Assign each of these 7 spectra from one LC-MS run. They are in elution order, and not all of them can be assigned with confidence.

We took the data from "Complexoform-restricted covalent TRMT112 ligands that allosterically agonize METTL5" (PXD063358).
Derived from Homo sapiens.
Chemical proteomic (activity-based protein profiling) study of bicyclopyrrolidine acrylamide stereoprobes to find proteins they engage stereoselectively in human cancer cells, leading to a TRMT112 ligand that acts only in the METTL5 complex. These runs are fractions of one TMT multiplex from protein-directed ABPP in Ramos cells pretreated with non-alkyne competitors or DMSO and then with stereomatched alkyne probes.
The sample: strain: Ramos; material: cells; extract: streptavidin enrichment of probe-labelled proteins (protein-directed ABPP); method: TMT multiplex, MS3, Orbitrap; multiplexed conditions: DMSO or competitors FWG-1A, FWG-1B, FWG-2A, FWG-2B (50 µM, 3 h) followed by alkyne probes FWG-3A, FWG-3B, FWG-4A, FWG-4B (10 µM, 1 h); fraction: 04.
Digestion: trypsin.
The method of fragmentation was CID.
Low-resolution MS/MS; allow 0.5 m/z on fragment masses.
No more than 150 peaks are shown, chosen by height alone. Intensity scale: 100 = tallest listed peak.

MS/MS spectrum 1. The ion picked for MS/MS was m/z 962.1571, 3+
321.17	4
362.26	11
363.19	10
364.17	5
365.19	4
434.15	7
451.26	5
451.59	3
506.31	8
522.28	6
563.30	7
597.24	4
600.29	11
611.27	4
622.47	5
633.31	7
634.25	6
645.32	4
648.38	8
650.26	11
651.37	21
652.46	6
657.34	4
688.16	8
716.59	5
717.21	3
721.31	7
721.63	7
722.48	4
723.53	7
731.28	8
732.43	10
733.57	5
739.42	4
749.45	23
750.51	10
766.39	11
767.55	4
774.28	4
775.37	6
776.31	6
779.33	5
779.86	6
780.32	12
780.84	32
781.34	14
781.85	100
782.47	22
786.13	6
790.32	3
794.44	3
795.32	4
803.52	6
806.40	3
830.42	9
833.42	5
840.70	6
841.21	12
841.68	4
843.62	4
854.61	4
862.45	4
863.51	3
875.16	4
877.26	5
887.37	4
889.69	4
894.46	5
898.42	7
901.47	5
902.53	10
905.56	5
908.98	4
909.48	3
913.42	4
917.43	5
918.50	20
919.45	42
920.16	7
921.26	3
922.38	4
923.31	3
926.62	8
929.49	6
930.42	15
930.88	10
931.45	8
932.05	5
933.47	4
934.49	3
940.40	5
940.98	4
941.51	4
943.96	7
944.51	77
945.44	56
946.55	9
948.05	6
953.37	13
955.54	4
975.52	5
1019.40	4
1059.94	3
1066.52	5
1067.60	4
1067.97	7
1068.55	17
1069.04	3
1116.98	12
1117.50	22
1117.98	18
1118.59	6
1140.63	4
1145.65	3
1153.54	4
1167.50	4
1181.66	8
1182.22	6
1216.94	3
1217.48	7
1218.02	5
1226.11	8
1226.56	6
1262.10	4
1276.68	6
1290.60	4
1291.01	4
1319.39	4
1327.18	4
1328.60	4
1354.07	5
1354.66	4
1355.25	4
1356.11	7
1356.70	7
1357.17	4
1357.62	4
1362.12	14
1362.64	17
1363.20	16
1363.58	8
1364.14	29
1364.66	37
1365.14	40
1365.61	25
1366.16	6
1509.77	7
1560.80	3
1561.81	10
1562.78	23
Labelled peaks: [(749.45, "b4"), (651.37, "y3"), (1117.98, "y18(2+)"), (1116.98, "b18(2+)"), (650.26, "b3"), (766.39, "y4"), (750.51, "b4 isotope"), (1226.11, "y20(2+)"), (688.16, "b10(2+)"), (1509.77, "y11"), (563.30, "b2"), (522.28, "y2"), (652.46, "y3 isotope"), (894.46, "y5"), (975.52, "b6"), (451.26, "y1"), (1066.52, "y7"), (1153.54, "y8"), (767.55, "y4 isotope"), (1067.60, "y7 isotope")]
Assignment: (tmtpro)-EESVPEVGSRPC(cam)VSTAQDEAK(tmtpro) with an M+1 precursor
Assignment confidence: very strong, 98%

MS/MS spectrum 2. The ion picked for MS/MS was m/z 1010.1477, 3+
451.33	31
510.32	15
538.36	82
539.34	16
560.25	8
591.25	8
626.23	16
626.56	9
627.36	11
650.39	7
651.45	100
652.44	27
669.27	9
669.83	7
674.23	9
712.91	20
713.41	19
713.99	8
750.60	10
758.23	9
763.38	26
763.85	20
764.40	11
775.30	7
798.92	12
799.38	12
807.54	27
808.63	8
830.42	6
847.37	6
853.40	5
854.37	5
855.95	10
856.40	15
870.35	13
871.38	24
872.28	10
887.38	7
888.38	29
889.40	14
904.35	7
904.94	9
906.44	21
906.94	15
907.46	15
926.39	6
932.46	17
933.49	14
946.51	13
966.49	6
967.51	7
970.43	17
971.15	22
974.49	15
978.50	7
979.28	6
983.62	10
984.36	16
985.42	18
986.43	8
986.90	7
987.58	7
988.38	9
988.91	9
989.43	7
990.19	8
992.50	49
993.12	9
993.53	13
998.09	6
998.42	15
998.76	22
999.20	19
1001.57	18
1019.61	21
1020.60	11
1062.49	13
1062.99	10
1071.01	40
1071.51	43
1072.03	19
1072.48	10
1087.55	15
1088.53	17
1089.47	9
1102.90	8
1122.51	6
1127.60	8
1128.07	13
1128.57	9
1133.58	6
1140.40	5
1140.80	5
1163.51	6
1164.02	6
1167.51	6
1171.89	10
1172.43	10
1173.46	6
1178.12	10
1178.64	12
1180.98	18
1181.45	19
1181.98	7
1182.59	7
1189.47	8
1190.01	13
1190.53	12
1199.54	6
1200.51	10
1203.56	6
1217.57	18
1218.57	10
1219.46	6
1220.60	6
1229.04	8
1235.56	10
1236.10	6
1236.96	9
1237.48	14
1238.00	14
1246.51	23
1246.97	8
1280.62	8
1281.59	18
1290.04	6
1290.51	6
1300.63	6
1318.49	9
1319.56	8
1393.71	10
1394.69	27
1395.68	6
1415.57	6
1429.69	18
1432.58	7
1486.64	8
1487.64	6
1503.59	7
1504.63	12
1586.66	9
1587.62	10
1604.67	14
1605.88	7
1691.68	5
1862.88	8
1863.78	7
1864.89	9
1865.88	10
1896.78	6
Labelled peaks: [(651.45, "y3"), (538.36, "y2"), (1071.01, "y18(2+)"), (451.33, "y1"), (888.38, "b8"), (807.54, "y5"), (652.44, "y3 isotope"), (763.38, "y12(2+)"), (871.38, "b8-NH3"), (1246.51, "b24(2+)"), (1019.61, "y7"), (906.44, "y15(2+)"), (712.91, "y11(2+)"), (985.42, "b9-NH3"), (1217.57, "b11"), (1001.57, "y7-H2O"), (970.43, "y16(2+)"), (539.34, "y2 isotope"), (510.32, "y7(2+)"), (974.49, "a9"), (856.40, "y14(2+)"), (889.40, "b8 isotope"), (1604.67, "b15"), (1128.07, "y19(2+)"), (870.35, "b8-H2O"), (798.92, "y13(2+)"), (1020.60, "y7 isotope"), (1200.51, "b11-NH3"), (1178.12, "y20(2+)"), (750.60, "y4"), (1218.57, "b11 isotope"), (872.28, "b8-NH3 isotope"), (1586.66, "b15-H2O"), (1318.49, "b12"), (674.23, "b6"), (1280.62, "y9"), (808.63, "y5 isotope"), (986.43, "b9-NH3 isotope"), (560.25, "b5"), (1319.56, "b12 isotope"), (1486.64, "b14-NH3"), (775.30, "b7"), (1503.59, "b14"), (1432.58, "b13"), (1199.54, "b11-H2O"), (1300.63, "b12-H2O"), (1487.64, "b14-NH3 isotope"), (1133.58, "y8"), (1415.57, "b13-NH3"), (1691.68, "b16")]
Assignment: VDSEENTLNSQTNATSGM(ox)NPDGVLSK(tmtpro)
Assignment confidence: very strong, 99%
Precursor error: -1.7 ppm

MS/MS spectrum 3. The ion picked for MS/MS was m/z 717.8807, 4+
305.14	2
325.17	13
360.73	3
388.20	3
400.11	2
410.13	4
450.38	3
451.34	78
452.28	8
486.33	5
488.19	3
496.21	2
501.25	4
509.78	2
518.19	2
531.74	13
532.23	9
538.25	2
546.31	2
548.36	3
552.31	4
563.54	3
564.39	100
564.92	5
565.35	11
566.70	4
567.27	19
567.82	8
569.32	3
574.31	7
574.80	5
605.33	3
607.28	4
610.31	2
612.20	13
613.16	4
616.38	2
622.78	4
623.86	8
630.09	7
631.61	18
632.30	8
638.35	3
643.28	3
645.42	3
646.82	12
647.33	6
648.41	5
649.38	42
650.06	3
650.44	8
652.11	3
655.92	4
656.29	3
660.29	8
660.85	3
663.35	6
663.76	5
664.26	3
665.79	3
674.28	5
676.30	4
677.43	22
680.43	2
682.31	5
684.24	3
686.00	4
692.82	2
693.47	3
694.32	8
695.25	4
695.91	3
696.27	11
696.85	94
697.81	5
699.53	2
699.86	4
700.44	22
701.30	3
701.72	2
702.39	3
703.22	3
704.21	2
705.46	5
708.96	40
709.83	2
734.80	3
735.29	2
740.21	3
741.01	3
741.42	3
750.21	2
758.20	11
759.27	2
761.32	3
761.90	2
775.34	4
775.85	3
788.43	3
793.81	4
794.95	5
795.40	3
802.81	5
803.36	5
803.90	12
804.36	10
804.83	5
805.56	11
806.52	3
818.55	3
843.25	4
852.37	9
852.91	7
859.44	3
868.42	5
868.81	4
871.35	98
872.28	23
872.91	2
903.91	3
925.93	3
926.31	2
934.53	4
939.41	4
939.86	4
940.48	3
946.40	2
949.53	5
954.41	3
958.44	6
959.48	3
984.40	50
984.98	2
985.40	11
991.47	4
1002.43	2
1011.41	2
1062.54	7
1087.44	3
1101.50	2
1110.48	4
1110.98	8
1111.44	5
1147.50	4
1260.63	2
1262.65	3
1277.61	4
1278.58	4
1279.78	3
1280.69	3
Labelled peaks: [(451.34, "y1"), (649.38, "y3"), (708.96, "b12-H2O(2+) or y11-H2O(2+)"), (677.43, "b4-NH3"), (567.27, "b9(2+)"), (531.74, "b8(2+)"), (325.17, "y3(2+)"), (803.90, "y13(2+)"), (852.37, "b15-H2O(2+)"), (632.30, "y3-NH3 or b10(2+)"), (660.29, "b11(2+)"), (694.32, "b4"), (452.28, "y1 isotope"), (1062.54, "b8"), (991.47, "b7"), (552.31, "y2"), (607.28, "b3"), (695.25, "b4 isotope"), (1262.65, "b10")]
Assignment: (tmtpro)-NTSSPEAAAEGDSTVEGLQAPTK(tmtpro)
Assignment confidence: strong, 90%
Precursor error: +10.1 ppm

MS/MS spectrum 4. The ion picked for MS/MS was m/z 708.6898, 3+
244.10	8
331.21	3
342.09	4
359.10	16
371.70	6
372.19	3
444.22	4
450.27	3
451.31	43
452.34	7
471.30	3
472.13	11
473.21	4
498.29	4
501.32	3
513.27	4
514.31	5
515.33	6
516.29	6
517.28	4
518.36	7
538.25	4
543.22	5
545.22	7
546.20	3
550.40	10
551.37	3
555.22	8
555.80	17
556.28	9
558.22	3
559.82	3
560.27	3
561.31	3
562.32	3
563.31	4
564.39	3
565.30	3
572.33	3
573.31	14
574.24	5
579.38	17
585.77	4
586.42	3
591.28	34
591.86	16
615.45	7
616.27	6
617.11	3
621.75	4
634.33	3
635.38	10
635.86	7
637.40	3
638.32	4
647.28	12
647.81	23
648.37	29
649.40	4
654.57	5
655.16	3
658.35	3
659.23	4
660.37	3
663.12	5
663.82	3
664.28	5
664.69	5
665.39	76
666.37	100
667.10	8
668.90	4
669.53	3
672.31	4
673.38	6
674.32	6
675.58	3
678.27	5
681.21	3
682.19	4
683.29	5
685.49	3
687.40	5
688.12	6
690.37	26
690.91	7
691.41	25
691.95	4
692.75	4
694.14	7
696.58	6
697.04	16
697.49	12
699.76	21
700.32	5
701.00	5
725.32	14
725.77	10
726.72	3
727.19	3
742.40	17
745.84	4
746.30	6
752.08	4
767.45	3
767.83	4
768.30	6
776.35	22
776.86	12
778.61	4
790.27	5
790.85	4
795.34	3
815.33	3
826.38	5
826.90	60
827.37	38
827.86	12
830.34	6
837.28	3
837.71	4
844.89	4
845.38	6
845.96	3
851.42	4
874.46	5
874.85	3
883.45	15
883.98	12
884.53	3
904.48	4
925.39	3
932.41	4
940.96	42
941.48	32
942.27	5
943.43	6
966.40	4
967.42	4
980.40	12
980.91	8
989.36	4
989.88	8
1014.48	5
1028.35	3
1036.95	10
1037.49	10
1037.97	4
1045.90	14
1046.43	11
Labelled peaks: [(826.90, "y11(2+)"), (451.31, "y1"), (940.96, "y13(2+)"), (591.28, "y7(2+)"), (647.81, "y8(2+)"), (776.35, "y10(2+)"), (555.80, "y6(2+)"), (359.10, "b3"), (883.45, "y12(2+)"), (573.31, "b5"), (697.49, "y3"), (472.13, "b4 or b8(2+)"), (550.40, "y2"), (244.10, "b2"), (452.34, "y1 isotope"), (943.43, "b8"), (830.34, "b7"), (1014.48, "b9"), (574.24, "b5 isotope"), (551.37, "y2 isotope")]
Assignment: DQDLTQEIAM(ox)EHFVK(tmtpro)
Assignment confidence: very strong, 99%
Precursor error: -2.5 ppm

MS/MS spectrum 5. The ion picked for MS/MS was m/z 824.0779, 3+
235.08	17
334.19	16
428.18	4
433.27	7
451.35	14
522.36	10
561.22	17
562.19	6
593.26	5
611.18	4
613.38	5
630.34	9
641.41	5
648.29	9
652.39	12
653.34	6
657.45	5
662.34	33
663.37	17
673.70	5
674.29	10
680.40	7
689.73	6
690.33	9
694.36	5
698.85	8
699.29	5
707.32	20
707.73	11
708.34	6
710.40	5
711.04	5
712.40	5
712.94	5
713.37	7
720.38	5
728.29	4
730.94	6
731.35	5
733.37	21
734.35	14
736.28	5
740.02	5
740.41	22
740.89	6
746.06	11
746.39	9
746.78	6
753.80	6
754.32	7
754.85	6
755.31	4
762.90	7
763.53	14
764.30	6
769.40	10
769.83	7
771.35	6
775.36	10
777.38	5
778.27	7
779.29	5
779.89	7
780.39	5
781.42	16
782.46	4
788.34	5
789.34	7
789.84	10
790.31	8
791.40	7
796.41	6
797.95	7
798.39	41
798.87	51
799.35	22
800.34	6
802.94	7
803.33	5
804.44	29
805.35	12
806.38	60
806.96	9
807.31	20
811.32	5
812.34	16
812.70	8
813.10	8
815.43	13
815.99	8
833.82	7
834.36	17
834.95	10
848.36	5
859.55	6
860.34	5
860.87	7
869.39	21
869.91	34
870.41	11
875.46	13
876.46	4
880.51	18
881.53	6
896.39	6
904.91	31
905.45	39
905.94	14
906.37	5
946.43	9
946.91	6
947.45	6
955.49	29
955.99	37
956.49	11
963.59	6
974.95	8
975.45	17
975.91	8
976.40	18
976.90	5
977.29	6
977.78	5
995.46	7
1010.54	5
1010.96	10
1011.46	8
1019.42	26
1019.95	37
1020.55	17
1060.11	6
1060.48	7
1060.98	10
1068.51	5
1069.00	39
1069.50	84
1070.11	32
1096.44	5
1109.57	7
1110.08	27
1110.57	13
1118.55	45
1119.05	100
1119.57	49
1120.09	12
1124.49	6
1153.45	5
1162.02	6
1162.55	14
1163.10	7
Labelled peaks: [(1119.05, "b20(2+)"), (1069.50, "b19(2+)"), (798.87, "b12(2+)"), (1019.95, "b18(2+)"), (869.91, "b14(2+)"), (662.34, "y7"), (904.91, "b15(2+)"), (955.49, "b16(2+)"), (804.44, "y9"), (733.37, "y8"), (880.51, "b5"), (235.08, "y2"), (561.22, "y6"), (663.37, "y7 isotope"), (781.42, "b4"), (334.19, "y3"), (875.46, "y10"), (652.39, "b3"), (805.35, "y9 isotope"), (946.43, "y11"), (433.27, "y4"), (995.46, "b6"), (881.53, "b5 isotope"), (562.19, "y6 isotope"), (653.34, "b3 isotope"), (1124.49, "b7"), (876.46, "y10 isotope"), (782.46, "b4 isotope")]
Assignment: (tmtpro)-TFVEVDENGTQAAAATGAVVSE
Assignment confidence: strong, 90%
Precursor error: -3.1 ppm; Peptide ends: one end was not made by the enzyme

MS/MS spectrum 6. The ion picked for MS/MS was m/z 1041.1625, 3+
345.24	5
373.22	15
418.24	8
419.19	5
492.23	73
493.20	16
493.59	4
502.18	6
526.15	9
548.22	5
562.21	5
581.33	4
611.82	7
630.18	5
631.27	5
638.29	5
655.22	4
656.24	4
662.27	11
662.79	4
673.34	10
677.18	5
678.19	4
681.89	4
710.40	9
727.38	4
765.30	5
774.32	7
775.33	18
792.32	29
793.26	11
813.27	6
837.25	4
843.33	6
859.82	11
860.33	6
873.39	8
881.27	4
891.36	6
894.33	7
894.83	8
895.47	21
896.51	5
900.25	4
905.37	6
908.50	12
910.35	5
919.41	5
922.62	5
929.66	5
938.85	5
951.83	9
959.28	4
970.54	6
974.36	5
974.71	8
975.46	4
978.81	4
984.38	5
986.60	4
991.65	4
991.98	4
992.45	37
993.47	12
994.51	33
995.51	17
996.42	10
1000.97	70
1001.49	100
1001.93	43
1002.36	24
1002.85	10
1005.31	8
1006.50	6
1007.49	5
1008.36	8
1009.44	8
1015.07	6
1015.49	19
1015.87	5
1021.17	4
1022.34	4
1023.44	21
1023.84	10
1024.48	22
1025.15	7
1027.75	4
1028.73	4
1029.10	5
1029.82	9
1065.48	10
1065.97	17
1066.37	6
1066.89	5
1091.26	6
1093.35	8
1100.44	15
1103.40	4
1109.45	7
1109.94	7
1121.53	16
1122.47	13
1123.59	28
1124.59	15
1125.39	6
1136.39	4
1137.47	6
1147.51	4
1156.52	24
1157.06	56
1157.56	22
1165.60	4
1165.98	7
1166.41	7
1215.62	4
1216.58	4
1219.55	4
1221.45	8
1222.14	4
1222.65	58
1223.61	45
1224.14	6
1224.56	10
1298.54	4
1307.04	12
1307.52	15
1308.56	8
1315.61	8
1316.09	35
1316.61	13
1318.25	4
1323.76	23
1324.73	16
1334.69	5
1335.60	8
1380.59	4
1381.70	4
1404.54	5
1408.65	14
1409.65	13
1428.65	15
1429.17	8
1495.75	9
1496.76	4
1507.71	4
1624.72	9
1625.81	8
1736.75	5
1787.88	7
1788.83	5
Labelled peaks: [(492.23, "y5"), (1000.97, "b15(2+)"), (1222.65, "b8"), (1157.06, "b18-H2O(2+)"), (1223.61, "b8 isotope"), (992.45, "y10"), (1316.09, "b21(2+)"), (994.51, "b6"), (792.32, "y8"), (1123.59, "b7"), (1323.76, "b9"), (895.47, "b5"), (775.33, "y8-NH3"), (1065.97, "b16(2+)"), (995.51, "b6 isotope"), (1121.53, "y11"), (493.20, "y5 isotope"), (1324.73, "b9 isotope"), (1124.59, "b7 isotope"), (1428.65, "b24(2+)"), (1316.61, "y13-H2O"), (1122.47, "y11 isotope"), (993.47, "y10 isotope"), (793.26, "y8 isotope"), (1624.72, "b12"), (710.40, "b3"), (951.83, "b14(2+)"), (1495.75, "b11"), (418.24, "b1"), (894.83, "b13(2+)"), (1625.81, "b12 isotope"), (1787.88, "b13"), (774.32, "y8-H2O"), (905.37, "y9"), (1788.83, "b13 isotope"), (896.51, "b5 isotope"), (1334.69, "y13"), (1496.76, "b11 isotope"), (1165.60, "b18(2+)"), (581.33, "b2")]
Assignment: (tmtpro)-IYEGQVEVTGDEYNVESIDGQPGAFT
Assignment confidence: very strong, 99%
Precursor error: -2.5 ppm; Peptide ends: one end was not made by the enzyme

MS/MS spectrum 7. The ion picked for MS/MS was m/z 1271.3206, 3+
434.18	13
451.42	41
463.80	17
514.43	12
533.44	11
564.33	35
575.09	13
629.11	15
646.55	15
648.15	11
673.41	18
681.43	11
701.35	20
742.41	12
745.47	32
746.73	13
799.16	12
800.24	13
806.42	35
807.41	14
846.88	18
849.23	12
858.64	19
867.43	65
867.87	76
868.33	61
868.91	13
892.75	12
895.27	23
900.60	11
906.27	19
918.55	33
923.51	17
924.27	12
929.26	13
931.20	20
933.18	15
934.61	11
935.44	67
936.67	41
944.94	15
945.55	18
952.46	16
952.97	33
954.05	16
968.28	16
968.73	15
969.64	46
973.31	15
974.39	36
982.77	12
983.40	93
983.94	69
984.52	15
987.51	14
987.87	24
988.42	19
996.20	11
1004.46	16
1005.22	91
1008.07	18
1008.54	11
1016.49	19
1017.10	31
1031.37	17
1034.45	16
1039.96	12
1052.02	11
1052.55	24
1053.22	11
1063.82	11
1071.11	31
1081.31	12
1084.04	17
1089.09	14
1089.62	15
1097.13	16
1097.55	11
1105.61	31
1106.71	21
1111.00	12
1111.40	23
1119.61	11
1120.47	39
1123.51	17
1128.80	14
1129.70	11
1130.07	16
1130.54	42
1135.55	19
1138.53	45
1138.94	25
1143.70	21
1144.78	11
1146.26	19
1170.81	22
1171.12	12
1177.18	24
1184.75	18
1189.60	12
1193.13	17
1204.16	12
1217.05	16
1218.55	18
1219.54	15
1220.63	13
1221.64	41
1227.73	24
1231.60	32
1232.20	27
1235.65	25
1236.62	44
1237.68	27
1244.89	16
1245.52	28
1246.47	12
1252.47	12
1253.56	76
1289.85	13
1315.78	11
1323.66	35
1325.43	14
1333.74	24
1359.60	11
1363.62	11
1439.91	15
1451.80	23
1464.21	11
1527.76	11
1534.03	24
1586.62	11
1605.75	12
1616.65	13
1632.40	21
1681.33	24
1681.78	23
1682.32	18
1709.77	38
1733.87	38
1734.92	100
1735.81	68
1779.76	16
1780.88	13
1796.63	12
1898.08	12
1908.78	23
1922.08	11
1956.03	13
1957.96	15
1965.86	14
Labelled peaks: [(983.40, "b15(2+)"), (935.44, "y5"), (867.43, "y13(2+)"), (451.42, "y1"), (1733.87, "y13"), (564.33, "y2"), (806.42, "y4"), (952.97, "y15(2+)"), (745.47, "b4"), (1105.61, "y7"), (1235.65, "b8"), (1333.74, "y9"), (1052.55, "y17(2+)"), (1106.71, "y7 isotope"), (1016.49, "y16(2+) or y6-H2O"), (1779.76, "b13"), (807.41, "y4 isotope"), (1220.63, "y8"), (434.18, "b1"), (1780.88, "b13 isotope")]
Assignment: (tmtpro)-EVLVEDM(ox)VSQEEAQGLPSSELDAVENQLK(tmtpro) with an M+1 precursor
Assignment confidence: moderate, 75%
Next best: (tmtpro)-EVLVEDM(ox)VSQEEAQGLPSSELDAVEN(deam)QLK(tmtpro) - very weak, 5%; (tmtpro)-EVLVEDM(ox)VSQEEAQ(deam)GLPSSELDAVENQLK(tmtpro) - very weak, 5%; (tmtpro)-EVLVEDM(ox)VSQ(deam)EEAQGLPSSELDAVENQLK(tmtpro) - very weak, 5%
Deamidation and a 13C precursor both add about 1 Da.